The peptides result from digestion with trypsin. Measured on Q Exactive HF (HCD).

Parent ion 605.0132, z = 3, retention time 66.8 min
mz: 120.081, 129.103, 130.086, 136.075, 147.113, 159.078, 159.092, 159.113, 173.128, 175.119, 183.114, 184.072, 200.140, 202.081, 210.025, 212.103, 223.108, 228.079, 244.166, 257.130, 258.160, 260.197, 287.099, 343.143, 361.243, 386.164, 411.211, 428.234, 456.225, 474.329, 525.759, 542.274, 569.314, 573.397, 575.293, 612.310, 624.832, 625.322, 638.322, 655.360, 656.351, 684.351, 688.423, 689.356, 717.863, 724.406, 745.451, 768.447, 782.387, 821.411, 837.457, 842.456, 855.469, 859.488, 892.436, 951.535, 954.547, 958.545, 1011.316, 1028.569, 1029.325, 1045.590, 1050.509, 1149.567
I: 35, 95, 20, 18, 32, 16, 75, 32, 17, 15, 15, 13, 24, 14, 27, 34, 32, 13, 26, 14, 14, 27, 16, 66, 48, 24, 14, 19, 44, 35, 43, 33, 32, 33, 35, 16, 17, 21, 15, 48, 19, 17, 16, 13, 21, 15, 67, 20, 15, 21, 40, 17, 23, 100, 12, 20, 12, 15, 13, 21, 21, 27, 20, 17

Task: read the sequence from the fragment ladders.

Converting the precursor at m/z 605.0132 (3+) to neutral mass gives 1812.018 Da.

y ions: C-terminus first, starting mass water plus a proton (19.018):
y1 147.113: +128.095 = K
y2 260.197: +113.084 = L/I
y3 361.243: +101.046 = T
y4 474.329: +113.086 = L/I
y5 573.397: +99.068 = V
y6 688.423: +115.026 = D
y7 745.451: +57.028 = G
y8 859.488: +114.037 = N
y10 1045.590: +186.102 = a gap that could be S + V
Taking the last y ion from MH+ leaves 767.44 = residues left unassigned

b series | from N-terminus | start H+ (1.007):
b2 200.140: +199.133 = a gap that could be A + K
b? 542.274: +342.134 = residues left unassigned
b? 655.360: +113.086 = L/I
b? 768.447: +113.087 = L/I
b? 855.469: +87.022 = S
b? 954.547: +99.078 = V

Partial sequence: [199.133 Da][342.134 Da]LLSVNGDVLTLK. Any L could be I.

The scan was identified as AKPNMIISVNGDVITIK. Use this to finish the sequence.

199.133 = AK (calculated 199.132)
342.134 = PNM (calculated 342.136)
Peptide mass: 1812.018 Da (calculated).

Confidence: 99%
Fragment annotation: y1-H2O (129.103); y1-NH3 (130.086); y1 (147.113); b2-NH3 (183.114); b2 (200.140); internal PN (212.103); y2 (260.197); internal NGD (287.099); internal PNM (343.143); y3 (361.243); internal VNGD (386.164); internal PNMI (456.225); y4 (474.329); b5 (542.274); internal PNMII (569.314); y5 (573.397); b12-NH3++ (612.310); b6 (655.360); y6 (688.423); y7 (745.451); b7 (768.447); b8-H2O (837.457); y8-NH3 (842.456); b8 (855.469); y8 (859.488); b9 (954.547); y10-NH3 (1028.569); y10 (1045.590)